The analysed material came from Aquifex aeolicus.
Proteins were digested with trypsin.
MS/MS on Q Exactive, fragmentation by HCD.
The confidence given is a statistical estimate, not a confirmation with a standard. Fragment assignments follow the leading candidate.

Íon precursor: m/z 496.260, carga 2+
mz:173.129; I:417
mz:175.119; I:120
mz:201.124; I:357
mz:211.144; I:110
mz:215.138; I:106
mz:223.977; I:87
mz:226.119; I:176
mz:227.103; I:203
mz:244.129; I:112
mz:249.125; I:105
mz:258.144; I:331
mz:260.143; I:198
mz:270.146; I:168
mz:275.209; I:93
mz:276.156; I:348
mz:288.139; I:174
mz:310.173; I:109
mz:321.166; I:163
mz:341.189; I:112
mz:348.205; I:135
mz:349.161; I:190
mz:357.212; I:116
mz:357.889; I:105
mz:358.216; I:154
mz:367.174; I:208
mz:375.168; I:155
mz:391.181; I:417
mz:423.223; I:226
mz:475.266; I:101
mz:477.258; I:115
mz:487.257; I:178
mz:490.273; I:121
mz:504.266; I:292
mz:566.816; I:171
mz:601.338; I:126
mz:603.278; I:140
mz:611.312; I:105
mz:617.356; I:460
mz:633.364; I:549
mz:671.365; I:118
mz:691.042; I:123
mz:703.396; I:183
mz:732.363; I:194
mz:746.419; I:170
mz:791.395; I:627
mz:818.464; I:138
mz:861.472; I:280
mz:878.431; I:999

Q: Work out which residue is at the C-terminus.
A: That is lysine (K).

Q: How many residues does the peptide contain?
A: Its length is 8 residues.

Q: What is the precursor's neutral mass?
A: 990.505 Da = 2 × (m/z − 1.00728).

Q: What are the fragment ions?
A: y(2) +EK (276.156) | y(3) +D (391.181) | y(4) +I (504.266) | y(5) +L (617.356) | y(6) +C(pam) (791.395) | y(7) +S (878.431) | b(2) +IS (201.124) | b(3) +C(pam) (375.168) | b(5) +LI (601.338) | y(2)-H2O (258.144) | a(2) (173.129) | parent-H2O++ (487.257) | int. C(pam)L-CO (260.143) | int. C(pam)L (288.139)

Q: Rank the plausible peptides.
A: ISC(pam)LIDEK [90%]

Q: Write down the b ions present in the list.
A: b2, b3 and b5.

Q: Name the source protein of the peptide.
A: Aspartokinase (lysC, O67221), residues 379 to 386.

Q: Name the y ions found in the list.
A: y2, y3, y4, y5, y6 and y7.